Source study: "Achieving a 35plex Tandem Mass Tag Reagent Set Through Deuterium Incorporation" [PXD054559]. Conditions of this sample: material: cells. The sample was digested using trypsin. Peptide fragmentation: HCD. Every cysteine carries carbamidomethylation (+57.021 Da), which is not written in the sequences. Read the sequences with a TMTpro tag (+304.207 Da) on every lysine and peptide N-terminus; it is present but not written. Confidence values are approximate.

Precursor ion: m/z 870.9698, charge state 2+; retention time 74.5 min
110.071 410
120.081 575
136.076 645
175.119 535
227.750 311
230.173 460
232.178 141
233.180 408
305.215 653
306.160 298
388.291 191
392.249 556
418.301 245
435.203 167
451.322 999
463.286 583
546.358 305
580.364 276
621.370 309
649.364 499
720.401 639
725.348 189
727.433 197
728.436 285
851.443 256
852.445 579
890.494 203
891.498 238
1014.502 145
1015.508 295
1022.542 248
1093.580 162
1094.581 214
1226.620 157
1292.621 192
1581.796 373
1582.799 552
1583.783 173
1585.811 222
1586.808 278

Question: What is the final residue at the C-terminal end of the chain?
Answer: That is lysine (K).

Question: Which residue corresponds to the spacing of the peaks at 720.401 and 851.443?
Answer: Gap 131.042: methionine (M), residue mass 131.040.

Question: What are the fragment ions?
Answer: [(120.081, "F immonium"), (136.076, "Y immonium"), (305.215, "tag ion"), (392.249, "b1"), (451.322, "y1"), (463.286, "b2"), (580.364, "y2"), (621.370, "a3"), (649.364, "b3"), (720.401, "b4"), (727.433, "y3"), (851.443, "b5"), (890.494, "y4"), (1014.502, "b6")]

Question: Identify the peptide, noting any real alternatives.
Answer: SAWAMYFEK
Est. probability: 0.99